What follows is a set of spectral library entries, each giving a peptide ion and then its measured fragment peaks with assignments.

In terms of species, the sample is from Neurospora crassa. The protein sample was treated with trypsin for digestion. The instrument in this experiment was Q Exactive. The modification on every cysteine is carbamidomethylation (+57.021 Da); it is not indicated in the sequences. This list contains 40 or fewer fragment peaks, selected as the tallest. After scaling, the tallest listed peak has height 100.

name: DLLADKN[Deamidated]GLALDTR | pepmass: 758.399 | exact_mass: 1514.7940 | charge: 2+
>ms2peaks
- MZ 101.071 INT 10.8
- MZ 110.072 INT 46.3
- MZ 120.081 INT 32.4
- MZ 129.103 INT 100.0
- MZ 130.087 INT 19.3
- MZ 136.076 INT 41.5
- MZ 147.113 INT 21.3
- MZ 159.092 INT 18.1
- MZ 173.129 INT 22.5
- MZ 175.119 INT 59.3 (y1)
- MZ 185.093 INT 10.3
- MZ 185.129 INT 12.4
- MZ 185.166 INT 11.4
- MZ 195.088 INT 10.3
- MZ 197.129 INT 13.0
- MZ 201.124 INT 44.9 (a2)
- MZ 209.140 INT 14.1
- MZ 213.087 INT 12.8
- MZ 217.134 INT 20.7
- MZ 226.119 INT 19.1
- MZ 229.119 INT 50.7 (b2)
- MZ 245.130 INT 32.4
- MZ 249.159 INT 15.9
- MZ 276.167 INT 91.5 (y2)
- MZ 288.203 INT 11.0
- MZ 342.204 INT 17.8 (b3)
- MZ 358.214 INT 17.7
- MZ 443.261 INT 11.9
- MZ 595.391 INT 12.4
- MZ 745.424 INT 29.3 (y7)
- MZ 829.495 INT 19.2
- MZ 860.449 INT 34.2 (y8)
- MZ 928.562 INT 28.1
- MZ 929.552 INT 11.7
- MZ 1013.547 INT 12.7
- MZ 1041.644 INT 15.7
- MZ 1043.598 INT 10.3
- MZ 1103.560 INT 11.3 (y10)
- MZ 1174.587 INT 10.3
- MZ 1285.747 INT 15.1
Confidence in the match: 0.98

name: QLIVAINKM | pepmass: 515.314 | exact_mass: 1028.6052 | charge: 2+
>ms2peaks
- MZ 101.072 INT 27.0 (a1)
- MZ 104.053 INT 17.1 (imm(M))
- MZ 110.072 INT 49.4
- MZ 116.071 INT 25.3
- MZ 120.081 INT 65.3
- MZ 129.066 INT 12.6
- MZ 129.103 INT 100.0
- MZ 136.076 INT 36.3
- MZ 143.082 INT 13.6
- MZ 147.113 INT 17.4
- MZ 155.082 INT 13.0
- MZ 157.134 INT 20.5
- MZ 159.092 INT 12.4
- MZ 171.113 INT 13.5
- MZ 175.119 INT 26.3
- MZ 183.149 INT 22.8
- MZ 185.129 INT 18.4
- MZ 185.165 INT 14.5
- MZ 196.145 INT 34.0
- MZ 197.129 INT 44.8
- MZ 207.113 INT 14.0
- MZ 214.155 INT 54.6 (a2)
- MZ 224.140 INT 46.1 (b2-H2O)
- MZ 226.119 INT 57.7
- MZ 242.150 INT 23.0 (b2)
- MZ 243.146 INT 37.7
- MZ 278.154 INT 25.2 (y2)
- MZ 284.198 INT 21.2 (int IVA)
- MZ 288.204 INT 18.6
- MZ 299.173 INT 12.5 (int AIN)
- MZ 313.187 INT 24.3
- MZ 337.224 INT 17.2 (b3-H2O)
- MZ 338.206 INT 14.4 (b3-NH3)
- MZ 339.203 INT 14.1
- MZ 355.234 INT 14.1 (b3)
- MZ 392.196 INT 14.4 (y3)
- MZ 436.291 INT 12.9 (b4-H2O)
- MZ 507.332 INT 31.0 (b5-H2O)
- MZ 576.320 INT 21.6 (y5)
- MZ 580.321 INT 12.0
Confidence in the match: 0.99